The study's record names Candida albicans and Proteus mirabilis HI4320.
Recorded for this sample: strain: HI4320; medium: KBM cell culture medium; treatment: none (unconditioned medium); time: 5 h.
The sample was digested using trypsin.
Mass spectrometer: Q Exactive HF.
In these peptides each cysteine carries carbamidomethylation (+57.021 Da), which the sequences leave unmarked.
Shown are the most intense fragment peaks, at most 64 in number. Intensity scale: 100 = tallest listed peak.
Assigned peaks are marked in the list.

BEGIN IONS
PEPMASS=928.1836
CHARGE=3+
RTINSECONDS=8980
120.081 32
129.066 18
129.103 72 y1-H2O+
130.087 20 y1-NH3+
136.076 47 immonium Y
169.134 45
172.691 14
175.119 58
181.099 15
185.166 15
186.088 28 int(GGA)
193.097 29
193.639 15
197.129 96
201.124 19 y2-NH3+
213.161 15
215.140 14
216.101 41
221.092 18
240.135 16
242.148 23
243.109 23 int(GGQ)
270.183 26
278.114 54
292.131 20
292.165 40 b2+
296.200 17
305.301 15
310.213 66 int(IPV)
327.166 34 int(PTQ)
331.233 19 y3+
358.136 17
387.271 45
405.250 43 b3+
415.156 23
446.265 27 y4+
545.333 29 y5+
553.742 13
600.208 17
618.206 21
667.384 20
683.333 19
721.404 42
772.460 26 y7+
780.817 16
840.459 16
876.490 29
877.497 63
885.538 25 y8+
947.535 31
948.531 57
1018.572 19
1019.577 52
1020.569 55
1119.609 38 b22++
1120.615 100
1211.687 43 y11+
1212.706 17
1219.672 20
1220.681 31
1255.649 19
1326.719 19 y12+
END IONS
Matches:
- YKIPVITTGGAGGQIDPTQIQVVDLAK | strong, 90%
Molecular formula: C125H208N32O39; Calculated mass: 2781.5276 Da; Share of listed intensity explained: 32%; Bonds covered: 9 of 26; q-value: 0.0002; Residues whose order the peaks leave open: Y1-K2, P4-I15, P17-Q19, Q21-V22, L25-K27
Looks chimeric with: GYGAGNDVTAAGVFADVLR (2+), giving y1+ = 175.119, b2+ = 221.092, b3+ = 278.114, y3+ = 387.271, y8+ = 876.490, y9+ = 947.535, y10+ = 1018.572